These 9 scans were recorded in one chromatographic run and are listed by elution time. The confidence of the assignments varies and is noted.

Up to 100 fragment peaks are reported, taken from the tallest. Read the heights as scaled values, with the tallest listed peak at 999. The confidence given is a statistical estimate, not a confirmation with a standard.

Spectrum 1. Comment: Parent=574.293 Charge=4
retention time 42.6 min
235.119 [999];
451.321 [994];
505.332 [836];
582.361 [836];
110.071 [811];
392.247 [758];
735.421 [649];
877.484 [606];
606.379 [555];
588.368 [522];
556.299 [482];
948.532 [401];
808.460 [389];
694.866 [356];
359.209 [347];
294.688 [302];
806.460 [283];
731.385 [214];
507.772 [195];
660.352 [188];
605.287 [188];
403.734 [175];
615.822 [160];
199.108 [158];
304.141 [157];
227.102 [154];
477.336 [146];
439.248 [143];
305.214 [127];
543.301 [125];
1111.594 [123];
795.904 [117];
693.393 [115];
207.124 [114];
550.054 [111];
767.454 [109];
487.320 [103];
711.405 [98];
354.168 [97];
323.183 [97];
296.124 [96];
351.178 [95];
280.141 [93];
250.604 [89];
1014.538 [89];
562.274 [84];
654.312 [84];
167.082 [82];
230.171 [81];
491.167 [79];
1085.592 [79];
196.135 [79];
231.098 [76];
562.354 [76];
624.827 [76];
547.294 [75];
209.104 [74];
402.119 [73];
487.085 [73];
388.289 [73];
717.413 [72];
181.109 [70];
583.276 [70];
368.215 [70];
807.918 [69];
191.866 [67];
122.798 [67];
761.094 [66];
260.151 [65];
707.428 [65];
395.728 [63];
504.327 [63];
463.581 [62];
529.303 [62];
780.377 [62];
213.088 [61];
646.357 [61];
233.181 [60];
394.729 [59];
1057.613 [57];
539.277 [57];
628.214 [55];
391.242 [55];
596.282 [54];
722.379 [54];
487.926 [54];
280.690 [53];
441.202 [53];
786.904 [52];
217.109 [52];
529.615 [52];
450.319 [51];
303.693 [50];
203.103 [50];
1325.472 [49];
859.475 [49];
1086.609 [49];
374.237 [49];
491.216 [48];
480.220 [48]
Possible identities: {"[TMTpro]-SLTEAAAHPHS[Phospho]PEMK[TMTpro]": "99%"}
Measured neutral mass: 2293.143 Da
Termini: one end was not made by the enzyme
Fragment ions: 451.321 y1, 582.361 y2, 711.405 y3, 808.460 y4, 605.287 y7^2, 780.377 y11^2, 392.247 b1, 505.332 b2, 606.379 b3, 735.421 b4, 806.460 b5, 948.532 b7, 1085.592 b8, 543.301 b8^2, 660.352 b10^2, 693.393 y3-H2O, 395.728 y4-H2O^2, 1014.538 y6-H3PO4, 507.772 y6-H3PO4^2, 1111.594 y7-H3PO4, 556.299 y7-H3PO4^2, 596.282 y7-H2O^2, 624.827 y8-H3PO4^2, 731.385 y11-H3PO4^2, 795.904 y12-H3PO4^2, 487.320 b2-H2O, 588.368 b3-H2O, 717.413 b4-H2O, 694.866 b11-H3PO4^2, 807.918 b13-H3PO4^2, 477.336 a2, 707.428 a4, 181.109 AH-CO internal, 199.108 PE-CO internal, 203.103 TE-CO internal, 207.124 HP-CO internal, 209.104 AH internal, 213.088 TE-H2O internal, 227.102 PE internal, 231.098 TE internal, 235.119 HP internal, 280.141 AAH internal, 351.178 AAAH internal, 402.119 PHS[Phospho] internal, 628.214 PHS[Phospho]PE internal, 110.071 imm. H, 305.214 whole tag

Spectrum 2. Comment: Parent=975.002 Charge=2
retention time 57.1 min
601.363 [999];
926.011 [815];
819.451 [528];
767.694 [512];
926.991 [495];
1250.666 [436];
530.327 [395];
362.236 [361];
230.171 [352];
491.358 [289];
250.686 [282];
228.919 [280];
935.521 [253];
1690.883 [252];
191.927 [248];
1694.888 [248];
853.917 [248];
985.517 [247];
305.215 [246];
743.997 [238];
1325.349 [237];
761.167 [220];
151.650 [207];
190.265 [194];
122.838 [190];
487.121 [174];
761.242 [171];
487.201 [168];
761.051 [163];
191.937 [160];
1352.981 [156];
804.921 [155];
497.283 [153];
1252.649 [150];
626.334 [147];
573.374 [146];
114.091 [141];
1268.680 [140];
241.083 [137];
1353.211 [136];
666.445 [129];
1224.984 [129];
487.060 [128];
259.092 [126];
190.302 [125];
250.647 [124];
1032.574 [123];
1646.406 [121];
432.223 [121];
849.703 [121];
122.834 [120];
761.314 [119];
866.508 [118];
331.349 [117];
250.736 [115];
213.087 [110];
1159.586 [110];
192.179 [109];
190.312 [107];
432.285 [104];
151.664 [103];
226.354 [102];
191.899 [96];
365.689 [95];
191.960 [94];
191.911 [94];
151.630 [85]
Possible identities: {"[TMTpro]-GPAAPPAPS[Phospho]PGPAPGAPR": "90%"}
Measured neutral mass: 1947.989 Da
Termini: one end was not made by the enzyme
Fragment ions: 497.283 y5, 819.451 y9, 362.236 b1, 530.327 b3, 601.363 b4, 866.508 b7, 985.517 y11-H3PO4, 1250.666 y14-H3PO4, 1032.574 b9-H3PO4, 926.011 prec-H3PO4^2, 305.215 whole tag

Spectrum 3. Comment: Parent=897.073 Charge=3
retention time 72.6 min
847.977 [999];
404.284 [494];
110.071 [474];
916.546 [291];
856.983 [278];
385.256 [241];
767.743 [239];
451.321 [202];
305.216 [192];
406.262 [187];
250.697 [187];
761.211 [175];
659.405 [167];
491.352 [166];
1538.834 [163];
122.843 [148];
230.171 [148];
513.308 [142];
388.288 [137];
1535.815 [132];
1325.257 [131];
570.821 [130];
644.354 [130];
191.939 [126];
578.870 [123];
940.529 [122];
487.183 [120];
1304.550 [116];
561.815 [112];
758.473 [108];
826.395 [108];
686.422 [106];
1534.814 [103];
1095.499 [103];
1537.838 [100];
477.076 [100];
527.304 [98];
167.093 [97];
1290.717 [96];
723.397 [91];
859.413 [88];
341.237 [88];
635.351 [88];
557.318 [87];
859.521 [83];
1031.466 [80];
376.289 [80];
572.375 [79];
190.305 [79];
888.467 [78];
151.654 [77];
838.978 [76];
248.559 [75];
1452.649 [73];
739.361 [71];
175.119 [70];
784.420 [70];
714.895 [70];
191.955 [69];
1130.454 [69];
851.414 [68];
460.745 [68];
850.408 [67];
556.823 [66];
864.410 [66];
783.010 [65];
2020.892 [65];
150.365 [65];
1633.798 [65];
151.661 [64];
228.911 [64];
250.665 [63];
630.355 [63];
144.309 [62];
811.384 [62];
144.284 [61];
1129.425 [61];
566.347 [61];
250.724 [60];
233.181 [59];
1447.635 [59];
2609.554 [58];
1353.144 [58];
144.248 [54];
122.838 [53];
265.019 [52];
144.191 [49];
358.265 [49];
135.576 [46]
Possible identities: {"[TMTpro]-VPASVTGHSFASDGDSGTC[Carbamidomethyl]S[Phospho]PLR": "70%", "[TMTpro]-VPASVTGHSFASDGDS[Phospho]GTC[Carbamidomethyl]SPLR": "20%", "[TMTpro]-VPASVTGHSFASDGDSGT[Phospho]C[Carbamidomethyl]SPLR": "5%"}
Measured neutral mass: 2688.197 Da
Fragment ions for the first candidate: 175.119 y1, 385.256 y3, 1129.425 y10, 404.284 b1, 572.375 b3, 659.405 b4, 758.473 b5, 859.521 b6, 916.546 b7, 527.304 b8^2, 570.821 b9^2, 644.354 b10^2, 859.413 y8-H3PO4, 1031.466 y10-H3PO4, 1304.550 y13-H3PO4, 561.815 b9-H2O^2, 635.351 b10-H2O^2, 376.289 a1, 110.071 imm. H, 305.216 whole tag

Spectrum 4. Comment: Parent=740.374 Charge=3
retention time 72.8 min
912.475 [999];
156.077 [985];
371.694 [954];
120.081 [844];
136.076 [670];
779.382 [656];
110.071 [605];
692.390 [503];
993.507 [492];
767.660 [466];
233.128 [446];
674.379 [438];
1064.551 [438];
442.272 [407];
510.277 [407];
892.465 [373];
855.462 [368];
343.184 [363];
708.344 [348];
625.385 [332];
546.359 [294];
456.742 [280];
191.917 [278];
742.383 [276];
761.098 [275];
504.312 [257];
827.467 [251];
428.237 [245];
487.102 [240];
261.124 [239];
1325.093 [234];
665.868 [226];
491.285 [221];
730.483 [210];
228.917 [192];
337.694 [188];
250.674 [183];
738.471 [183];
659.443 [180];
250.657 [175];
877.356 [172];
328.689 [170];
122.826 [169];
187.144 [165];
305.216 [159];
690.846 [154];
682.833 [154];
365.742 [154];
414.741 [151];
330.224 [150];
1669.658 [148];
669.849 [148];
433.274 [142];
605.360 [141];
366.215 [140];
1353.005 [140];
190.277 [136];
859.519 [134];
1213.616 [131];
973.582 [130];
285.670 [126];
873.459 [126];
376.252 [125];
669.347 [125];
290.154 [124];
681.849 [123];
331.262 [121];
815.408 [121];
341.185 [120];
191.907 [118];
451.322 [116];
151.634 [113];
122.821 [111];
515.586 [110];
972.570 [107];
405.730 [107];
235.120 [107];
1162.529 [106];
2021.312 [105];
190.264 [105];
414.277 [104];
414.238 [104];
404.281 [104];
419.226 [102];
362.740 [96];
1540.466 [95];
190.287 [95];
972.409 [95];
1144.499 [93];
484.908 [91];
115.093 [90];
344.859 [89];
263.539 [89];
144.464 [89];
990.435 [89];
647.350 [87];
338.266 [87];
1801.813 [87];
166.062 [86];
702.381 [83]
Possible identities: {"[TMTpro]-QLLAEQVSS[Phospho]HTTSSPLH": "55%", "[TMTpro]-QLLAEQVS[Phospho]SHTTSSPLH": "25%", "[TMTpro]-QLLAEQVSSHTTSS[Phospho]PLH": "5%"}
Measured neutral mass: 2218.100 Da
Fragment ions for the first candidate: 156.077 y1, 366.215 y3, 742.383 y7, 371.694 y7^2, 433.274 b1, 546.359 b2, 659.443 b3, 730.483 b4, 859.519 b5, 110.071 imm. H, 305.216 whole tag

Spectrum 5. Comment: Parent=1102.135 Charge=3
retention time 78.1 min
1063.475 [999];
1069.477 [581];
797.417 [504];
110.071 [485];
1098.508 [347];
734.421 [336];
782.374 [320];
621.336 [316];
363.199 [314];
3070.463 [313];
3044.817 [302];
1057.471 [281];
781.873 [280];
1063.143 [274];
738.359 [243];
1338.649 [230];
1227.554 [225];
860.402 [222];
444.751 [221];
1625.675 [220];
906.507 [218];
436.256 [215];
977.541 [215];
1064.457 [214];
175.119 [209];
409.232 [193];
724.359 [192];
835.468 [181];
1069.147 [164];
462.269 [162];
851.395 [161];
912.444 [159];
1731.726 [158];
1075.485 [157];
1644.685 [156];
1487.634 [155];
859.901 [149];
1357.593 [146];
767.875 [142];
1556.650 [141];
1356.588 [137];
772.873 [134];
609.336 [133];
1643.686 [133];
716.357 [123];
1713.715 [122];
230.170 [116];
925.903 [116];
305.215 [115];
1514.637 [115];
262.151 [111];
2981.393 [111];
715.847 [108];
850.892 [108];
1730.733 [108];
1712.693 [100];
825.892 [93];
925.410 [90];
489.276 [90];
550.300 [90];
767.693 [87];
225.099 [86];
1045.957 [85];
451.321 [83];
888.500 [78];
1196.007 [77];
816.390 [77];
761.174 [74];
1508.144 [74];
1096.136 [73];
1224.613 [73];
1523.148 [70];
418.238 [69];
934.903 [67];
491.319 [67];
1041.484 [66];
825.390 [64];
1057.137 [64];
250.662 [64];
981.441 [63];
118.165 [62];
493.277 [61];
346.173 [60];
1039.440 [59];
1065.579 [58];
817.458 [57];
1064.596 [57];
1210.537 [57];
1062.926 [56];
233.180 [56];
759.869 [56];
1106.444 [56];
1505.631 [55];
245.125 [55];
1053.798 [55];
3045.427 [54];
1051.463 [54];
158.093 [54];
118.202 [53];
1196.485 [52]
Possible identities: {"[TMTpro]-MGGAITAASC[Carbamidomethyl]NHSSS[Phospho]MEEGEDSTFVTSR as its M+1 isotope": "95%"}
Measured neutral mass: 3303.383 Da (M+1 peak)
Fragment ions: 175.119 y1, 262.151 y2, 363.199 y3, 462.269 y4, 609.336 y5, 797.417 y7, 912.444 y8, 1041.484 y9, 1098.508 y10, 1227.554 y11, 1356.588 y12, 1487.634 y13, 436.256 b1, 493.277 b2, 550.300 b3, 621.336 b4, 734.421 b5, 835.468 b6, 906.507 b7, 977.541 b8, 1224.613 b10, 1338.649 b11, 738.359 b12^2, 781.873 b13^2, 825.390 b14^2, 1196.485 b20^2, 158.093 y1-NH3, 245.125 y2-NH3, 346.173 y3-NH3, 1556.650 y14-H3PO4, 1643.686 y15-H3PO4, 1730.733 y16-H3PO4, 817.458 b6-H2O, 888.500 b7-H2O, 772.873 b13-H2O^2, 816.390 b14-H2O^2, 859.901 b15-H3PO4^2, 1069.147 prec-H3PO4^3, 1096.136 prec-NH3^3, 225.099 HS internal, 110.071 imm. H, 305.215 whole tag, 782.374 b13^2 M+1, 825.892 b14^2 M+1, 860.402 b15-H3PO4^2 M+1, 1069.477 prec-H3PO4^3 M+1, 1357.593 y12 M+1, 1644.685 y15-H3PO4 M+1, 1731.726 y16-H3PO4 M+1

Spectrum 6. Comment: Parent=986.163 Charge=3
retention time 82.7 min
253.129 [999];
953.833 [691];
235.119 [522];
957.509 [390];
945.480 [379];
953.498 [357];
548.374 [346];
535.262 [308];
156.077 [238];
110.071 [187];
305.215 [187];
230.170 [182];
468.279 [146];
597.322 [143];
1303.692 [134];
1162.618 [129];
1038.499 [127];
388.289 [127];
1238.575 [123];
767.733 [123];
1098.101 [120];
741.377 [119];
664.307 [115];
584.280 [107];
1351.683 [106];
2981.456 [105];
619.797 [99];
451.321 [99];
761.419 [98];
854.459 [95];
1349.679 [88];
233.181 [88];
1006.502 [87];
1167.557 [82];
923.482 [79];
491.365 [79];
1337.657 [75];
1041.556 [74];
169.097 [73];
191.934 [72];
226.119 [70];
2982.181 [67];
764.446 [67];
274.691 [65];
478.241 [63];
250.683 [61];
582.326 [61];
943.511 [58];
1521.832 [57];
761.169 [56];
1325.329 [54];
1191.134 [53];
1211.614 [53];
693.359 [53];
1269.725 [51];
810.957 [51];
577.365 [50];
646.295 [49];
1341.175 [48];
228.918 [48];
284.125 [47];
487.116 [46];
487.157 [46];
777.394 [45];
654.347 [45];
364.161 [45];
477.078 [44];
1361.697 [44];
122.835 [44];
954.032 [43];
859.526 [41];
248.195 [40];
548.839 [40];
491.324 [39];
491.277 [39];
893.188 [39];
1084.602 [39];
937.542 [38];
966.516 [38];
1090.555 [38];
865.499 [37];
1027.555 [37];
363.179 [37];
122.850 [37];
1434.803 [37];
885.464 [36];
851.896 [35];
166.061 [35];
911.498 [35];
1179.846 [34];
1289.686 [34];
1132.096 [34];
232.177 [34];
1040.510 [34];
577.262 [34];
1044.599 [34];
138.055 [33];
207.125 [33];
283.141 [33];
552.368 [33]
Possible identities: {"[TMTpro]-YEGSIS[Phospho]DEAVSGK[TMTpro]PAIEGPQPH": "99%"}
Measured neutral mass: 2955.467 Da
Termini: one end was not made by the enzyme
Fragment ions: 156.077 y1, 253.129 y2, 478.241 y4, 535.262 y5, 664.307 y6, 777.394 y7, 945.480 y9, 1434.803 y11, 1521.832 y12, 761.419 y12^2, 810.957 y13^2, 468.279 b1, 597.322 b2, 654.347 b3, 741.377 b4, 854.459 b5, 1006.502 b13^2, 1090.555 b15^2, 1211.614 b17^2, 235.119 y2-H2O, 363.179 y3-H2O, 364.161 y3-NH3, 646.295 y6-H2O, 923.482 b6-H3PO4, 1038.499 b7-H3PO4, 1167.557 b8-H3PO4, 1238.575 b9-H3PO4, 1337.657 b10-H3PO4, 957.509 b13-H3PO4^2, 1041.556 b15-H3PO4^2, 1098.101 b16-H3PO4^2, 1162.618 b17-H3PO4^2, 1191.134 b18-H3PO4^2, 1303.692 b20-H3PO4^2, 953.498 prec-H3PO4^3, 169.097 PA internal, 226.119 PQ internal, 283.141 GPQ internal, 284.125 EGP internal, 577.365 SGK[TMTpro] internal, 110.071 imm. H, 305.215 whole tag, 953.833 prec-H3PO4^3 M+1

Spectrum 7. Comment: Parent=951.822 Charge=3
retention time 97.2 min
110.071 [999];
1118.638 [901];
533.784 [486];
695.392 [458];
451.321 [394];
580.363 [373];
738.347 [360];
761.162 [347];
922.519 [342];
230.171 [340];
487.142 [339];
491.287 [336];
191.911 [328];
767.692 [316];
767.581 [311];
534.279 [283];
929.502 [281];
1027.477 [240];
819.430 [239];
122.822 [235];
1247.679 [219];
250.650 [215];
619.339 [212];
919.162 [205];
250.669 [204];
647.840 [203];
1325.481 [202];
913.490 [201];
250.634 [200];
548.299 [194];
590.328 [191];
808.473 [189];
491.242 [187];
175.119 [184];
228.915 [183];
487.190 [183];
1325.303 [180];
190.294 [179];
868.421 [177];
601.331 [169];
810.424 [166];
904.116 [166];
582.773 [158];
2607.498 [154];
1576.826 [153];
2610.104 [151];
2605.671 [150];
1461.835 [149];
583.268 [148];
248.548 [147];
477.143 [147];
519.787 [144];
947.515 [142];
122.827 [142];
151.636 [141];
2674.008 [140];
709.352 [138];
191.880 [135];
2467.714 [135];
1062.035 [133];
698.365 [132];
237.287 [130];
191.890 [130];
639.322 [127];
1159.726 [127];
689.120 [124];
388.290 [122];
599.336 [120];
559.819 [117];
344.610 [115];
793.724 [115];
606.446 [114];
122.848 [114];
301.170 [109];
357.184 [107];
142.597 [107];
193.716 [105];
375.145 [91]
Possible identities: {"[TMTpro]-S[Phospho]SSAPNVHIN[Deamidated]TIEPVNIDEK[TMTpro]": "90%"}
Measured neutral mass: 2852.444 Da
Fragment ions: 451.321 y1, 580.363 y2, 695.392 y3, 808.473 y4, 922.519 y5, 1118.638 y7, 559.819 y7^2, 1247.679 y8, 1576.826 y11, 1027.477 b7, 582.773 b8^2, 639.322 b9^2, 868.421 b13^2, 548.299 b3-H3PO4, 619.339 b4-H3PO4, 929.502 b7-H3PO4, 533.784 b8-H3PO4^2, 590.328 b9-H3PO4^2, 647.840 b10-H3PO4^2, 698.365 b11-H3PO4^2, 738.347 b11-H2O^2, 819.430 b13-H3PO4^2, 919.162 prec-H3PO4^3, 110.071 imm. H

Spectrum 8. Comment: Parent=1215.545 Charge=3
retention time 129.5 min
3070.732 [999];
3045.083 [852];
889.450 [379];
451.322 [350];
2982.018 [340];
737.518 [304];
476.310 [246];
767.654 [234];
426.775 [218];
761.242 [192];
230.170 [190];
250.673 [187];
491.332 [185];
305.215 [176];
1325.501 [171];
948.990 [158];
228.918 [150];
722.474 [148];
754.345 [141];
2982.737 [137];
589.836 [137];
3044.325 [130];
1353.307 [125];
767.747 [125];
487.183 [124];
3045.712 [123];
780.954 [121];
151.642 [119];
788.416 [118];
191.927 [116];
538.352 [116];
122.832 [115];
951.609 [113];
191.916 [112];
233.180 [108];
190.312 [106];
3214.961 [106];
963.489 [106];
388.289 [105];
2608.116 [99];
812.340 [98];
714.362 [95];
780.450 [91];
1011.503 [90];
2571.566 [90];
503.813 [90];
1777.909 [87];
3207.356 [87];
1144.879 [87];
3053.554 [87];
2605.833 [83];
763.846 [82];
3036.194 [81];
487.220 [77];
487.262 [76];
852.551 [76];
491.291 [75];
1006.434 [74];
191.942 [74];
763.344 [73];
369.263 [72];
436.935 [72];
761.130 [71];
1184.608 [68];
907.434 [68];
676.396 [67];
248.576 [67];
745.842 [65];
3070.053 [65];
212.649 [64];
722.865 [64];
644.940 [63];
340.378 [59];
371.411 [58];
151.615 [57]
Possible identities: {"[TMTpro]-K[TMTpro]PGDGDSFYSDFPPGGSTNS[Phospho]AS[Phospho]S[Phospho]SK[TMTpro]": "15%", "[TMTpro]-K[TMTpro]PGDGDSFYSDFPPGGS[Phospho]TNS[Phospho]AS[Phospho]SSK[TMTpro]": "10%", "[TMTpro]-K[TMTpro]PGDGDSFYSDFPPGGS[Phospho]T[Phospho]NS[Phospho]ASSSK[TMTpro]": "10%", "[TMTpro]-K[TMTpro]PGDGDSFYSDFPPGGS[Phospho]TNS[Phospho]ASS[Phospho]SK[TMTpro]": "10%", "none of these": "55%"}
Measured neutral mass: 3643.613 Da
Fragment ions for the first candidate: 451.322 y1, 538.352 y2, 737.518 b1, 369.263 b1^2, 503.813 b4^2, 589.836 b6^2, 788.416 b9^2, 1777.909 b11, 889.450 b11^2, 1011.503 b13^2, 305.215 whole tag

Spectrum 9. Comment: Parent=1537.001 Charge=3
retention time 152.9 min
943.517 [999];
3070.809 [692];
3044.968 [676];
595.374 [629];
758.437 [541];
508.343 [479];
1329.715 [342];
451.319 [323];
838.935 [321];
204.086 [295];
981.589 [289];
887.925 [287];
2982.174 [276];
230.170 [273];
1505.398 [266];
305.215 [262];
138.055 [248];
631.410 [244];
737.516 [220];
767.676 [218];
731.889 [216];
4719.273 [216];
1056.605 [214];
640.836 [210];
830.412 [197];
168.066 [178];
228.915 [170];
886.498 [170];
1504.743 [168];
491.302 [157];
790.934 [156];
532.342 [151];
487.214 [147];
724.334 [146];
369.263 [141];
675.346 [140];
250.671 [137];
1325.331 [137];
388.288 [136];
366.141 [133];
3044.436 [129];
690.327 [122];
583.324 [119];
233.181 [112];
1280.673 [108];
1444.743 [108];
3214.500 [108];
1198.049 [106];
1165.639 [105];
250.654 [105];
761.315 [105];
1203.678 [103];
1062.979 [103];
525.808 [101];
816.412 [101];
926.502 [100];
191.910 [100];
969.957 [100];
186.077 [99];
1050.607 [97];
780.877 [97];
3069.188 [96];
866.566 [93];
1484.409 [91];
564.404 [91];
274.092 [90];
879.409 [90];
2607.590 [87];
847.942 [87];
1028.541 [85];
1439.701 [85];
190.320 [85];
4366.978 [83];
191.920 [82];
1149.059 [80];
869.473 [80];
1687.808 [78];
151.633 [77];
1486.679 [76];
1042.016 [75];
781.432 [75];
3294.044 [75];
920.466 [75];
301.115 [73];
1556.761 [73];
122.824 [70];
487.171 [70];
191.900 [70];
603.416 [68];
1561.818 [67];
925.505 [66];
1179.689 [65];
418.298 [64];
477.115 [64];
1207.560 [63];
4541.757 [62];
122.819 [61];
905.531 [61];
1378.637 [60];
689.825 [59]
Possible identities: {"[TMTpro]-K[TMTpro]EDS[Phospho]DDS[Phospho]LVDYGEGVNGQFNEDGS[Phospho]FIGQYSGK[TMTpro]": "99%"}
Measured neutral mass: 4607.981 Da
Fragment ions: 451.319 y1, 508.343 y2, 595.374 y3, 758.437 y4, 886.498 y5, 943.517 y6, 1056.605 y7, 1203.678 y8, 737.516 b1, 369.263 b1^2, 866.566 b2, 981.589 b3, 491.302 b3^2, 1378.637 b6, 689.825 b6^2, 879.409 b9^2, 869.473 y5-NH3, 925.505 y6-H2O, 926.502 y6-NH3, 1329.715 y10-H3PO4, 1444.743 y11-H3PO4, 1687.808 y13-H3PO4, 1050.607 b4-H3PO4, 525.808 b4-H3PO4^2, 1165.639 b5-H3PO4, 583.324 b5-H3PO4^2, 1280.673 b6-H3PO4, 640.836 b6-H3PO4^2, 724.334 b7-H3PO4^2, 780.877 b8-H3PO4^2, 830.412 b9-H3PO4^2, 887.925 b10-H3PO4^2, 305.215 whole tag

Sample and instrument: The biological material was derived from Mus musculus. Sample conditions: material: whole brain; time: postnatal day 21; extract: phosphopeptide immunoaffinity enrichment. The sample was digested using trypsin. Tandem mass spectra were obtained on Orbitrap Fusion by means of HCD fragmentation.